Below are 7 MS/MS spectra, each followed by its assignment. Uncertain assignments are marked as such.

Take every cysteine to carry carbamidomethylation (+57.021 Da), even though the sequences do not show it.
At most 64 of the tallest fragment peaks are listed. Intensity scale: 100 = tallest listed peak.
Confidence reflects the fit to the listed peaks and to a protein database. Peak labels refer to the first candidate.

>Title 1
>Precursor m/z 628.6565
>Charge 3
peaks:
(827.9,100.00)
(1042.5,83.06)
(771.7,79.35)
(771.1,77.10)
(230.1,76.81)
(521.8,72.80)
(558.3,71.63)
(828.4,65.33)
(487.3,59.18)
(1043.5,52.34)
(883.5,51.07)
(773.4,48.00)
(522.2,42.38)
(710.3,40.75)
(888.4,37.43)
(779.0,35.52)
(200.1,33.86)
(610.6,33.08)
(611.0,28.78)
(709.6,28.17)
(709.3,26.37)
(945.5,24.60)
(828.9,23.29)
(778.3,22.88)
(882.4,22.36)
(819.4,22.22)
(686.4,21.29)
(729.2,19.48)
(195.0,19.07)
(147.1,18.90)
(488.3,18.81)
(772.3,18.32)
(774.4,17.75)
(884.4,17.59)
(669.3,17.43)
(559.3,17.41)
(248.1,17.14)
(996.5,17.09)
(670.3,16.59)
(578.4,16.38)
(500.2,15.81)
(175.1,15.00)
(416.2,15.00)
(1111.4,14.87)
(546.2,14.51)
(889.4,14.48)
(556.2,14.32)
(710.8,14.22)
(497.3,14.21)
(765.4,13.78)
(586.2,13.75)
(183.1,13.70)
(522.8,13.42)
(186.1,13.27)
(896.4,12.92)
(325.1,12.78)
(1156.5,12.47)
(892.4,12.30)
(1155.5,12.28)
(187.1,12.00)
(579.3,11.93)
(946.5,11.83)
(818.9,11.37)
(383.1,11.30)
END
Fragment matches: 175.1 (y1) | 230.1 (b2) | 416.2 (y3) | 487.3 (y4) | 488.3 (y4 M+1) | 556.2 (b10^2) | 558.3 (y5) | 559.3 (y5 M+1) | 578.4 (y11^2) | 686.4 (y6) | 729.2 (b6) | 773.4 (y7) | 774.4 (y7 M+1) | 778.3 (y14^2) | 827.9 (y15^2) | 888.4 (y8) | 889.4 (y8 M+1) | 892.4 (y16^2) | 996.5 (b9) | 1111.4 (b10) | 1155.5 (y11)
Likeliest peptide: TQVERDPGLDSQAAQLR - almost certain, 99%
Mods: none | Measured neutral mass: 1882.948 Da

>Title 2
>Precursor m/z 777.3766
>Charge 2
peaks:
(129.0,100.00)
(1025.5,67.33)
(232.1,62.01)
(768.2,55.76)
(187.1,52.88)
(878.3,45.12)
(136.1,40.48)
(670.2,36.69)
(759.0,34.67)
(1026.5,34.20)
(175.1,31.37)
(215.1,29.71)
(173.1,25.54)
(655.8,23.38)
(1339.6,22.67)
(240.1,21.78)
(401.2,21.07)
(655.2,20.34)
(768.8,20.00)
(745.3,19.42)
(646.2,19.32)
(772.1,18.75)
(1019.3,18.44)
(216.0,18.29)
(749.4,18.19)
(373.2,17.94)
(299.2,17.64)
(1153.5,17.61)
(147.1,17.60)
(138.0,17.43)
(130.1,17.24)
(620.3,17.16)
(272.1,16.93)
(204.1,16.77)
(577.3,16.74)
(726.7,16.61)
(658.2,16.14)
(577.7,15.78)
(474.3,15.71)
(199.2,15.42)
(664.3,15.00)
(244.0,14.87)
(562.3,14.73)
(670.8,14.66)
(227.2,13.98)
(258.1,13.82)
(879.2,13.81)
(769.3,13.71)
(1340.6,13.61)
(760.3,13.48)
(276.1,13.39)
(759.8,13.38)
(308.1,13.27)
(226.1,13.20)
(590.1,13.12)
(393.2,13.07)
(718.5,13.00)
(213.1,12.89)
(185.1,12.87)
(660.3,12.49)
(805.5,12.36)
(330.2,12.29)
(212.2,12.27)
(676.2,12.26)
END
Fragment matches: 175.1 (y1) | 187.1 (a2) | 215.1 (b2) | 232.1 (y2) | 272.1 (b3) | 330.2 (y3-17) | 373.2 (a4) | 401.2 (b4) | 577.3 (y10^2) | 620.3 (y6) | 670.2 (y12^2) | 676.2 (b6) | 726.7 (y13^2) | 749.4 (y7) | 768.2 (parent-18^2) | 805.5 (b7) | 878.3 (y8) | 879.2 (y8 M+1) | 1025.5 (y9) | 1026.5 (y9 M+1) | 1153.5 (y10) | 1339.6 (y12) | 1340.6 (y12 M+1)
Likeliest peptide: TLGEKFEETTADGR - almost certain, 99%
Mods: none | Measured neutral mass: 1552.739 Da

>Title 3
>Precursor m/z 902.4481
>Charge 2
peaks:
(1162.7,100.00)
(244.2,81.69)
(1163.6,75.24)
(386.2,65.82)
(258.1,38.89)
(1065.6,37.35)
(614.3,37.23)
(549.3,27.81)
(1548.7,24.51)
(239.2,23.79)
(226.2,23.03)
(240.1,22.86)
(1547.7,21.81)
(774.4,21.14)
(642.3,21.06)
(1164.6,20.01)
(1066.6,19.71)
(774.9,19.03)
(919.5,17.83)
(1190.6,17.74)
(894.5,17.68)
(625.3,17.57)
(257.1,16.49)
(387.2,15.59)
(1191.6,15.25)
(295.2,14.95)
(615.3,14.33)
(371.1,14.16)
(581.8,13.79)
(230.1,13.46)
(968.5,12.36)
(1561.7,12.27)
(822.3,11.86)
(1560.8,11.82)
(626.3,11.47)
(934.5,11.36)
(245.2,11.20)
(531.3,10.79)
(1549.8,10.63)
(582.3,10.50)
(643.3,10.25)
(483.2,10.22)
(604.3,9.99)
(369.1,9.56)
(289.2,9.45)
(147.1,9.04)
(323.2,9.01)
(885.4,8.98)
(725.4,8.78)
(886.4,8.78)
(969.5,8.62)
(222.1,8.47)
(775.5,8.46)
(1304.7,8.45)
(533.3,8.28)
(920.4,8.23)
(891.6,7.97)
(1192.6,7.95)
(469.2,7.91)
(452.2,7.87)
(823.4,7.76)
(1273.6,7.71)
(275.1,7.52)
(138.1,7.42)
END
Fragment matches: 147.1 (y1) | 226.2 (y2-18) | 239.2 (b2-18) | 244.2 (y2) | 257.1 (b2) | 531.3 (b9^2) | 533.3 (y9^2) | 581.8 (y10^2) | 614.3 (y5) | 615.3 (y5 M+1) | 625.3 (b5-17) | 642.3 (b5) | 643.3 (b5 M+1) | 725.4 (y6-18) | 774.4 (y13^2) | 968.5 (y8) | 969.5 (y8 M+1) | 1065.6 (y9) | 1066.6 (y9 M+1) | 1162.7 (y10) | 1163.6 (y10 M+1) | 1190.6 (b10) | 1191.6 (b10 M+1) | 1273.6 (y11-17) | 1547.7 (y13) | 1548.7 (y13 M+1) | 1560.8 (b13) | 1561.7 (b13 M+1)
Likeliest peptide: KQPCQPPPQEPCIPK - almost certain, 99%
Mods: only the fixed ones | Measured neutral mass: 1802.882 Da

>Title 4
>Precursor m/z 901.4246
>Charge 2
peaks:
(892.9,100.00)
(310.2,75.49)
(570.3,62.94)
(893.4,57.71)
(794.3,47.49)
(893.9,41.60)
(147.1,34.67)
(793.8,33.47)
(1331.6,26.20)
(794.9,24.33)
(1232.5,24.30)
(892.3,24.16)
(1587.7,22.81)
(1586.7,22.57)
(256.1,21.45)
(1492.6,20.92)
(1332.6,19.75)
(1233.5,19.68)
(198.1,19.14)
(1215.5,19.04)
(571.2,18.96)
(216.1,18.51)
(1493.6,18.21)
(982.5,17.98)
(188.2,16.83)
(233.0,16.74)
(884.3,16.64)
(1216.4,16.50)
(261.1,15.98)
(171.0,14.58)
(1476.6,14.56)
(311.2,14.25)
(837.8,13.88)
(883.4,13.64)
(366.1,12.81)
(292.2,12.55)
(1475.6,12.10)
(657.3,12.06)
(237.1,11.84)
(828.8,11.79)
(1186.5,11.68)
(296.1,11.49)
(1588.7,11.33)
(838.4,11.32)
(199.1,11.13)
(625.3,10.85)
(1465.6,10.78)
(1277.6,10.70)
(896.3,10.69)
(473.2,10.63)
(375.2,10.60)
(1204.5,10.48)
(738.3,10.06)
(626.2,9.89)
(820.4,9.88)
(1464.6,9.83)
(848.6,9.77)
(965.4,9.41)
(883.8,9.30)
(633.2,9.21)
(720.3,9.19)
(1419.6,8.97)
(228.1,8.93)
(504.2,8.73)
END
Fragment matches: 147.1 (y1) | 188.2 (a2) | 198.1 (b2-18) | 216.1 (b2) | 292.2 (y2-18) | 296.1 (b3-17) | 310.2 (y2) | 366.1 (b4-18) | 473.2 (y3) | 570.3 (y4) | 571.2 (y4 M+1) | 657.3 (y5) | 794.3 (y13^2) | 820.4 (y6) | 892.9 (parent-18^2) | 893.4 (parent-17^2) | 965.4 (b9-17) | 982.5 (b9) | 1204.5 (a11) | 1215.5 (b11-17) | 1216.4 (b11-17 M+1) | 1232.5 (b11) | 1233.5 (b11 M+1) | 1331.6 (y10) | 1332.6 (y10 M+1) | 1464.6 (a13) | 1475.6 (b13-17) | 1492.6 (b13) | 1493.6 (b13 M+1) | 1586.7 (y13) | 1587.7 (y13 M+1)
Likeliest peptide: QSPASPE[Methyl]RDYSPYYK - about even, 50%; else QSPASPER[Methyl]DYSPYYK - less likely, 25%; else QSPASPERD[Methyl]YSPYYK - less likely, 10%
Measured neutral mass: 1800.835 Da

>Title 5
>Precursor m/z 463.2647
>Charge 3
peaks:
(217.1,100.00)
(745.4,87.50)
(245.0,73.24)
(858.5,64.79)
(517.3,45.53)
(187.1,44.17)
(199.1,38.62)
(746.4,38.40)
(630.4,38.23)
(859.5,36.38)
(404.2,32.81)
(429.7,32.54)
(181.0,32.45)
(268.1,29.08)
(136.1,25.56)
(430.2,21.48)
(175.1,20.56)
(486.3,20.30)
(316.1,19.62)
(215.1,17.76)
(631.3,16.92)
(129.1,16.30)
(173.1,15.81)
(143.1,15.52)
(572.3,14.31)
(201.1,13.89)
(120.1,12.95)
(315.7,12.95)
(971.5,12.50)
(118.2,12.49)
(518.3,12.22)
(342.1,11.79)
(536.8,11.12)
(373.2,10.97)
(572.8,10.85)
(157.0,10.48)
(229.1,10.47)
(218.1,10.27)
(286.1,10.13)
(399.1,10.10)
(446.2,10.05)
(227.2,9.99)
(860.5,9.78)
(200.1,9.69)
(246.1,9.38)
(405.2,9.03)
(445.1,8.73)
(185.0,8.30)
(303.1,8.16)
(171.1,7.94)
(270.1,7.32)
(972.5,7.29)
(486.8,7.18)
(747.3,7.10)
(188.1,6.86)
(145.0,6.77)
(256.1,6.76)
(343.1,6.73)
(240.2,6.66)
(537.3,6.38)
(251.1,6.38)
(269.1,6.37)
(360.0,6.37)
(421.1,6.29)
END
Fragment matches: 175.1 (y1) | 217.1 (a2) | 245.0 (b2) | 286.1 (y2-17) | 303.1 (y2) | 315.7 (y5^2) | 316.1 (b3) | 373.2 (y6^2) | 399.1 (b4-18) | 404.2 (y3) | 405.2 (y3 M+1) | 429.7 (y7^2) | 486.3 (y8^2) | 517.3 (y4) | 518.3 (y4 M+1) | 536.8 (y9^2) | 572.3 (y10^2) | 630.4 (y5) | 631.3 (y5 M+1) | 745.4 (y6) | 746.4 (y6 M+1) | 858.5 (y7) | 859.5 (y7 M+1) | 971.5 (y8) | 972.5 (y8 M+1)
Likeliest peptide: DEATIIDILTKR - almost certain, 99%
Mods: none | Measured neutral mass: 1386.772 Da

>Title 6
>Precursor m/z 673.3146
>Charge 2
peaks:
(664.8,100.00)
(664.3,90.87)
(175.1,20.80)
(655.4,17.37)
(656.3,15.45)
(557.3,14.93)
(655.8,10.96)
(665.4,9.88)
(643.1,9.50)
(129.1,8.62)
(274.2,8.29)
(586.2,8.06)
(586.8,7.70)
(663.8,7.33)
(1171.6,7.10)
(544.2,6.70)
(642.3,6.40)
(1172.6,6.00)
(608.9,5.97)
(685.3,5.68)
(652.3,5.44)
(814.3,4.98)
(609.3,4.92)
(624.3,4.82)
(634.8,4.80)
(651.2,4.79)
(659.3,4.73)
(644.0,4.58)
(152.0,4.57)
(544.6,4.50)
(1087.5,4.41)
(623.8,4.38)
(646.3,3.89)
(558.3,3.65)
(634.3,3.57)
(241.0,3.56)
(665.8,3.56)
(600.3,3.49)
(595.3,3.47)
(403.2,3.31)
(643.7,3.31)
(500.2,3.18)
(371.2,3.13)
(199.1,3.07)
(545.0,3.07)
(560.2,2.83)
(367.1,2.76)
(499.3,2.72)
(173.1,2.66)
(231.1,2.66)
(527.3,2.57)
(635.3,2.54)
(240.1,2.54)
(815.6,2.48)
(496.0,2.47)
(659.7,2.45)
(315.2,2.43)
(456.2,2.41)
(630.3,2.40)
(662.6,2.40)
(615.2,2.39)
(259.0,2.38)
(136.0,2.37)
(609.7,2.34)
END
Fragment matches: 175.1 (y1) | 231.1 (a2) | 241.0 (b2-18) | 259.0 (b2) | 274.2 (y2) | 500.2 (y4) | 557.3 (y5) | 558.3 (y5 M+1) | 586.2 (b11^2) | 608.9 (y11^2) | 643.1 (b6-18) | 664.3 (parent-18^2) | 685.3 (y6) | 814.3 (y7) | 1087.5 (y10) | 1171.6 (b11) | 1172.6 (b11 M+1)
Likeliest peptide: EEGSEEKGPEVR - almost certain, 99%
Mods: none | Measured neutral mass: 1344.615 Da

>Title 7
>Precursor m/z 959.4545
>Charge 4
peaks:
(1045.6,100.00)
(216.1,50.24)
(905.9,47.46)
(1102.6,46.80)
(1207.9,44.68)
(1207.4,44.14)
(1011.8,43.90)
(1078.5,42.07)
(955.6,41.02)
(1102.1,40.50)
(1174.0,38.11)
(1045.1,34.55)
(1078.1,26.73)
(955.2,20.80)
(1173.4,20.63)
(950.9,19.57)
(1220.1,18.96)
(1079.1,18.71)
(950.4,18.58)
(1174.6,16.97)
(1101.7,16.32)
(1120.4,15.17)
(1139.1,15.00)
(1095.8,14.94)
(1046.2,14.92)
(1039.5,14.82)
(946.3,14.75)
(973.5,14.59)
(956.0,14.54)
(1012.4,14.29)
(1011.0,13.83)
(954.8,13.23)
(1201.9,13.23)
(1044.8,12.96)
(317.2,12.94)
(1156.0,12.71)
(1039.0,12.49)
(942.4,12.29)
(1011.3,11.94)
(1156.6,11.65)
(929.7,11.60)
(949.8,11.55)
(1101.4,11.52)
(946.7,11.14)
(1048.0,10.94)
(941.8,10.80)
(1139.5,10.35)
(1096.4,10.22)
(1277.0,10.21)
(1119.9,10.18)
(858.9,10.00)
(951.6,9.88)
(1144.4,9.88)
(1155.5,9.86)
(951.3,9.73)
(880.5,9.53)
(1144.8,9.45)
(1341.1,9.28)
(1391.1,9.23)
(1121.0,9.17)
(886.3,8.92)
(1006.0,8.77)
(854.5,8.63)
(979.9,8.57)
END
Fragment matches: 216.1 (b2) | 317.2 (b3) | 929.7 (y17^2) | 955.2 (parent-18^4) | 979.9 (y18^2) | 1011.8 (y29^3) | 1045.1 (b21-18^2 or y30^3) | 1078.5 (y31^3) | 1102.1 (y32^3) | 1120.4 (y21^2) | 1139.5 (y11-17) | 1155.5 (b12) | 1156.0 (y22^2) | 1156.6 (y11) | 1174.0 (y34^3) | 1207.4 (y35^3) | 1220.1 (y23^2) | 1277.0 (y24^2) | 1341.1 (y25^2) | 1391.1 (y26^2)
Likeliest peptide: SQTSQAVTGGHTQIQAGSHTETVEQDRSQ[Deamidated]TVSHGGAR - about even, 50%; else SQTSQAVTGGHTQIQAGSHTETVEQ[Deamidated]DRSQTVSHGGAR - less likely, 20%
Measured neutral mass: 3833.789 Da

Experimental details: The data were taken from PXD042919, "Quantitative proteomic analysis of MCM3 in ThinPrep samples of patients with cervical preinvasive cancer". The origin of the sample is Homo sapiens. Digestion: trypsin. Low-resolution MS/MS; allow 0.5 m/z on fragment masses.